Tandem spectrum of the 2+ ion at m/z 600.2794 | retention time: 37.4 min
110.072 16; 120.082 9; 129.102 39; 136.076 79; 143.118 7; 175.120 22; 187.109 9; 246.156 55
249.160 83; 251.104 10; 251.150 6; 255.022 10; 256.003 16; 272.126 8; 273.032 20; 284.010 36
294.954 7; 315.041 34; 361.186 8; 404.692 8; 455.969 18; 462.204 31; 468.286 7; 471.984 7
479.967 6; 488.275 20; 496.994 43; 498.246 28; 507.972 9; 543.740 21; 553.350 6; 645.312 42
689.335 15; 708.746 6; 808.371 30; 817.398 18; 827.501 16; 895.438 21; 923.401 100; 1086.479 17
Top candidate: LYN[Deamidated]YFHDAR, probability 0.99
Elemental formula: C56H74N14O16; Precursor error: +2.9 ppm; Explained intensity: 58%; Taxon: Homo sapiens; Precursor neutral mass: 1198.544 Da
Matched peaks: [(175.120, "y1"), (246.156, "y2"), (361.186, "y3"), (498.246, "y4"), (645.312, "y5"), (808.371, "y6"), (404.692, "y6(2+)"), (923.401, "y7"), (462.204, "y7(2+)"), (1086.479, "y8"), (543.740, "y8(2+)"), (249.160, "a2"), (110.072, "Imm-H"), (120.082, "Imm-F"), (136.076, "Imm-Y")]

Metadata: The sample was obtained from Homo sapiens. enzyme=trypsin. Method used for fragmentation: HCD.